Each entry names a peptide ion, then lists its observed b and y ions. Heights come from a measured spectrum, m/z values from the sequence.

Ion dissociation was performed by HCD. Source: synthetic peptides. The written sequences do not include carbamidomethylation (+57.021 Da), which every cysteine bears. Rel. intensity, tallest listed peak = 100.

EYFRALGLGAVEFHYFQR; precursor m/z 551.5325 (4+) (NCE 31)
(175.119,20) (y1+), (293.113,2) (b2+), (303.178,3) (y2+), (375.688,23) (y5++), (375.854,2) (y8+++), (449.222,27) (y6++), (450.246,28) (y3+), (513.743,15) (y7++), (563.277,44) (y8++), (588.650,4) (y15+++),
(589.322,3) (b11++), (596.283,3) (b4+), (598.796,16) (y9++), (613.309,62) (y4+), (627.307,100) (y10++), (637.672,23) (y16+++), (683.849,11) (y11++), (692.027,9) (y17+++), (712.359,38) (y12++), (750.368,48) (y5+),
(780.404,3) (b6+), (837.425,20) (b7+), (897.437,37) (y6+), (950.509,3) (b8+), (1026.479,31) (y7+), (1125.548,8) (y8+), (1253.606,3) (y10+)

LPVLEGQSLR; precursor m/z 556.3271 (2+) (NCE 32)
(175.119,24) (y1+), (211.144,47) (b2+), (288.203,12) (y2+), (310.213,39) (b3+), (375.235,2) (y3+), (423.297,7) (b4+), (451.259,2) (y8++), (499.785,100) (y9++), (503.294,3) (y4+), (552.339,3) (b5+),
(560.315,35) (y5+), (609.361,2) (b6+), (689.358,55) (y6+), (802.442,68) (y7+), (901.510,40) (y8+), (998.563,13) (y9+)

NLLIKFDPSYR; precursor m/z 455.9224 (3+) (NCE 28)
(175.119,4) (y1+), (228.134,22) (b2+), (261.637,19) (y4++), (319.151,1) (y5++), (338.182,5) (y2+), (341.218,9) (b3+), (425.214,9) (y3+), (456.732,70) (y7++), (513.274,44) (y8++), (522.267,100) (y4+),
(569.816,60) (y9++), (626.358,8) (y10++), (637.294,14) (y5+), (729.466,1) (b6+), (784.362,46) (y6+), (844.493,1) (b7+), (912.457,21) (y7+), (1025.542,1) (y8+)

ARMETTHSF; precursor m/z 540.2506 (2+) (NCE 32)
(166.086,55) (y1+), (253.118,54) (y2+), (390.177,16) (y3+), (414.195,56) (b7++), (457.711,45) (b8++), (690.324,100) (b6+), (827.383,27) (b7+)

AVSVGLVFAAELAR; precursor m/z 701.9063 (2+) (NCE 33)
(171.113,29) (b2+), (175.119,10) (y1+), (246.156,5) (y2+), (258.145,23) (b3+), (357.213,11) (b4+), (359.240,7) (y3+), (389.216,1) (y7++), (414.235,6) (b5+), (488.283,8) (y4+), (527.319,7) (b6+),
(559.320,19) (y5+), (573.338,1) (y11++), (626.387,2) (b7+), (630.357,31) (y6+), (777.425,100) (y7+), (876.494,73) (y8+), (989.578,24) (y9+), (1046.599,98) (y10+), (1145.668,12) (y11+), (1232.700,25) (y12+)

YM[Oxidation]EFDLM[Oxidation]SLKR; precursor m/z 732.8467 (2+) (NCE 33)
(175.119,53) (y1+), (303.214,17) (y2+), (311.106,83) (b2+), (382.228,3) (y6++), (416.298,9) (y3+), (440.149,51) (b3+), (503.330,34) (y4+), (513.276,12) (y8++), (577.797,15) (y9++), (587.217,5) (b4+),
(650.365,26) (y5+), (651.315,29) (y10++), (702.244,8) (b5+), (763.449,48) (y6+), (815.328,2) (b6+), (878.476,66) (y7+), (1025.545,61) (y8+), (1154.587,100) (y9+)